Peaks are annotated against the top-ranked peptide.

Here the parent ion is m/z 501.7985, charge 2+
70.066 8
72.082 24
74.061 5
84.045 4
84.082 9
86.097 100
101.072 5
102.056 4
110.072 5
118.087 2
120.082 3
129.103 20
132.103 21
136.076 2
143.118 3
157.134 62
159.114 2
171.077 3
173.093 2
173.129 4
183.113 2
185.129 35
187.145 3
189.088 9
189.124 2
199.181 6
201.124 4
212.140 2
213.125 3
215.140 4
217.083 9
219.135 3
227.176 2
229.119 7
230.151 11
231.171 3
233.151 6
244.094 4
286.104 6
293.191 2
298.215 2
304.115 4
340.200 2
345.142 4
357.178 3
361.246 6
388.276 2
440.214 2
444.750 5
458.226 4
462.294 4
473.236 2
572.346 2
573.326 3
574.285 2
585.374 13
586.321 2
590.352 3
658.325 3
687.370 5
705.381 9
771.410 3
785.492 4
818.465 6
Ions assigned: imm(T) (74.061), imm(Q-17) (84.045), imm(K-17) (84.082), imm(L/I) (86.097), imm(Q) (101.072), y1 (132.103), a2 (157.134), b2 (185.129), internal LL-28 (199.181), internal LD-28 (201.124), internal TK-18 (212.140), y2-18 (215.140), internal LL (227.176), internal LD (229.119), internal TK (230.151), y2 (233.151), internal DQ (244.094), b3 (298.215), internal DQT (345.142), internal LDQ (357.178), y3 (361.246), internal LDQT (458.226), y4 (462.294), internal DQTK (473.236), y5-18 (572.346), y5-17 (573.326), y5 (590.352), y6-18 (687.370), y6 (705.381), y7 (818.465)
Peptide call: ALLDQTKTL, probability 99%
Mods: none | Chemical formula: C44H79N11O15 | Mass error: +6.7 ppm | Species: Homo sapiens | Measured neutral mass: 1001.582 Da | Order not shown by the fragments: A1-L2

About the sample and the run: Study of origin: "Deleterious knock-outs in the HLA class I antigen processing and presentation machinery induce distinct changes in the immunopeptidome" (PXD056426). This one is from Homo sapiens. Sample details: strain: HAP1; material: cultured cells; extract: HLA class I immunopeptides (W6/32 immunoprecipitation). The peptides went into the measurement without being digested by a protease. Acquired on Q Exactive HF with HCD.